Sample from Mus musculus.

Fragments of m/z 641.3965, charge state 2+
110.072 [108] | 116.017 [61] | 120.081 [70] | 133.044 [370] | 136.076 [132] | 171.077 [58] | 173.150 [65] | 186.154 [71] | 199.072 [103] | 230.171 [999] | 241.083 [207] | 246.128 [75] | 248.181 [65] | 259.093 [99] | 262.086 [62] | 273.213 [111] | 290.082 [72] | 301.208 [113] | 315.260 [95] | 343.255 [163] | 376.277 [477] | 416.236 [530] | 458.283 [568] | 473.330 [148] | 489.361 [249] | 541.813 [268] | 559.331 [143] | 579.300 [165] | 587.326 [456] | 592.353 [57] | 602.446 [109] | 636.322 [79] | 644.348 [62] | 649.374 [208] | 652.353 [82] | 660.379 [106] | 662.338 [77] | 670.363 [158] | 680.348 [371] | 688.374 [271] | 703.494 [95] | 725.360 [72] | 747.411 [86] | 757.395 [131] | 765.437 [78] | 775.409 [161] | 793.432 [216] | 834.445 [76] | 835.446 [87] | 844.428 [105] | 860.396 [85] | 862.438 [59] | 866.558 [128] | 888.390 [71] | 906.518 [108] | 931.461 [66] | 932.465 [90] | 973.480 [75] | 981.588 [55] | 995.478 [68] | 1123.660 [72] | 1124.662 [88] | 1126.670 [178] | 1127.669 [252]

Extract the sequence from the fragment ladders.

For the precursor at m/z 641.3965 in charge state 2+, the neutral mass is 1280.778 Da.

y ladder, starting at 19.018 for water plus a proton, read from the C-terminus:
y1 376.277: +357.259 = K(+229.16)
y2 489.361: +113.084 = L/I
y3 602.446: +113.085 = L/I
y4 703.494: +101.048 = T
y5 866.558: +163.064 = Y
y6 981.588: +115.030 = a mass that would fit D
MH+ minus the last y ion: 300.20 = A with the terminal +229.16

Take a proton (1.007) as the start and read the b series from the N-terminus:
b1 301.208: +300.201 = A with the terminal +229.16
b2 416.236: +115.028 = a mass that would fit D
b3 579.300: +163.064 = Y
b4 680.348: +101.048 = T
b5 793.432: +113.084 = L/I
b6 906.518: +113.086 = L/I
From the last b ion to the whole peptide (MH+, less water): 357.26 = K(+229.16)

Sequence with mass gaps: [TMT6plex]-A{115.028}YTLLK[TMT6plex]. Each L may be isoleucine.

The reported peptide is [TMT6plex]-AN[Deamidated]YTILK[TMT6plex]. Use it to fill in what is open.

- N[Deamidated]: calculated 115.027, observed 115.028
The whole peptide comes to 1280.775 Da, against 1280.778 measured.

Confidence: high
Fragment matches:
- y1, 376.277
- y2, 489.361
- y3, 602.446
- y4, 703.494
- y5, 866.558
- y6, 981.588
- b1, 301.208
- b2, 416.236
- b3, 579.300
- b4, 680.348
- b5, 793.432
- b6, 906.518
- b4-H2O, 662.338
- a1, 273.213
- a4, 652.353
- a5, 765.437
- imm(Y), 136.076
- intact tag, 230.171